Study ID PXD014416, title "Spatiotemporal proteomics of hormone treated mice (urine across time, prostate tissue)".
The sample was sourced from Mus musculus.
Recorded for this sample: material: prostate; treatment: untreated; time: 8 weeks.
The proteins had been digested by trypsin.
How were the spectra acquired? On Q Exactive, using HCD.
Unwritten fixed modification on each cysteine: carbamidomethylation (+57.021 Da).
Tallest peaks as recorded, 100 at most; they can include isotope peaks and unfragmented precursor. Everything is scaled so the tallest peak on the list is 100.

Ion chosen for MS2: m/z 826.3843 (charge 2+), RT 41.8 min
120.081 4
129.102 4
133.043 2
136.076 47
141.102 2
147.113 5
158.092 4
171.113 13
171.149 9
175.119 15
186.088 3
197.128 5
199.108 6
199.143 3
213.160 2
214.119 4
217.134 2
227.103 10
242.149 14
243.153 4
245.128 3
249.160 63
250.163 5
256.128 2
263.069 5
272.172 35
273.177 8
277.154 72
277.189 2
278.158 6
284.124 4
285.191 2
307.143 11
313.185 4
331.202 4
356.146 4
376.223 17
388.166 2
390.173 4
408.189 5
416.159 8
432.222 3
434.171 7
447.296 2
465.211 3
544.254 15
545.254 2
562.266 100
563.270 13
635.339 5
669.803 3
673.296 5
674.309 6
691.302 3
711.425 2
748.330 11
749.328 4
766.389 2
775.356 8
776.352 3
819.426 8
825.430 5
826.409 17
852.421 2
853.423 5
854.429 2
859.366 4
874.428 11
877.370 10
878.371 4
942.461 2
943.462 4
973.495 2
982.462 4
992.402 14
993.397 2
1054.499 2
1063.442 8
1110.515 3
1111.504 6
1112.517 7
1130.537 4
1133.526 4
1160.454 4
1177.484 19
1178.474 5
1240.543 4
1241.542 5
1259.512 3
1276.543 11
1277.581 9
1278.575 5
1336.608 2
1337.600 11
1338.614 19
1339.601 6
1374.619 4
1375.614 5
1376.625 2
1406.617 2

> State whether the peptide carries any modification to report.
No reportable modification.

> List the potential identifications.
YLVVNADEGEPGTCK
ID confidence: secure

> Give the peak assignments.
y1-18 (129.102); immonium C(cam) (133.043); immonium Y (136.076); y1 (147.113); int(NA-28) (158.092); int(VV-28) (171.149); int(NA) (186.088); int(EP-28) (199.108); int(VV) (199.143); int(LV) (213.160); int(VN) (214.119); int(EP) (227.103); a2 (249.160); a2 iso1 (250.163); int(PGT) (256.128); b2 (277.154); b2 iso1 (278.158); int(GEP) (284.124); y2 (307.143); b3 (376.223); y3 (408.189); int(PGTC) (416.159); y4 (465.211); y5-18 (544.254); y5-18 iso1 (545.254); y5 (562.266); y5 iso1 (563.270); y6-18 (673.296); y6 (691.302); y7 (748.330); y7 iso1 (749.328); y8-18 (859.366); y8 (877.370); y8 iso1 (878.371); b9-18 (943.462); y9 (992.402); y9 iso1 (993.397); y10 (1063.442); y11-17 (1160.454); y11 (1177.484); y12-17 (1259.512); y12 (1276.543); y13 (1375.614); y13 iso1 (1376.625)
Probably co-isolated: LGAAPEEESAYVAGER (2+), giving b2 (171.113); y1 (175.119); b3 (242.149); b4 (313.185); y4 (432.222); y8 (852.421); y12 (1336.608)